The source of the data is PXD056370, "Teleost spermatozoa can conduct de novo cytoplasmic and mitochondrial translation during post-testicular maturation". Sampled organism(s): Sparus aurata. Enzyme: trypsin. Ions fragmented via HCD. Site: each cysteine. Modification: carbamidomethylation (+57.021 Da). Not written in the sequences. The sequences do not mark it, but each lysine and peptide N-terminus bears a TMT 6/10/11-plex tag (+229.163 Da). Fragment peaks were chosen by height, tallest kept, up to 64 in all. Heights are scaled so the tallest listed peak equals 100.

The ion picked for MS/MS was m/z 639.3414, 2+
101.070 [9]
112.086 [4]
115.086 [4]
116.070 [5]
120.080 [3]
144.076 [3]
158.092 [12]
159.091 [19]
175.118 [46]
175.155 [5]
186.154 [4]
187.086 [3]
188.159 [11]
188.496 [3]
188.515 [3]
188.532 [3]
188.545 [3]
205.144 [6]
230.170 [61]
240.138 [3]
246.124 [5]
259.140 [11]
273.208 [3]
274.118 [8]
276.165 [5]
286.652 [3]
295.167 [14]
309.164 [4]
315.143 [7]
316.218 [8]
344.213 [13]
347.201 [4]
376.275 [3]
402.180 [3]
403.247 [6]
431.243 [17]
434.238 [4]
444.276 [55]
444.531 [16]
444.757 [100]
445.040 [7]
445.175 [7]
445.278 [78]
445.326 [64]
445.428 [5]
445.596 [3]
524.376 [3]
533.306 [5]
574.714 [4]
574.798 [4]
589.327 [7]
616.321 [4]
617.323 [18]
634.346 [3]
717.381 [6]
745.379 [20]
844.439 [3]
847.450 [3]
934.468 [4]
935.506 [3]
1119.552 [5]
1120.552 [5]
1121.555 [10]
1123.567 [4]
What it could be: {"NSWQVSATR": "99%"}
Modified residues: only the fixed ones; Formula: C52[13C]4H89N16[15N]O17; Precursor mass error: -3.5 ppm; Explained intensity: 37%; Cleavages seen: 8 of 8; Protein's organism: Sparus aurata; Observed mass: 1276.668 Da; Residues the ladder does not order: none
What each peak is:
m/z 101.070: imm Q
m/z 112.086: imm R-NH3
m/z 158.092: y1-NH3
m/z 159.091: imm W
m/z 175.118: y1
m/z 230.170: whole tag
m/z 259.140: y2-NH3
m/z 276.165: y2
m/z 316.218: a1
m/z 344.213: b1
m/z 347.201: y3
m/z 402.180: SWQ internal
m/z 403.247: a2
m/z 431.243: b2
m/z 434.238: y4
m/z 533.306: y5
m/z 589.327: a3
m/z 617.323: b3
m/z 717.381: a4
m/z 745.379: b4
m/z 844.439: b5
m/z 847.450: y7
m/z 934.468: y8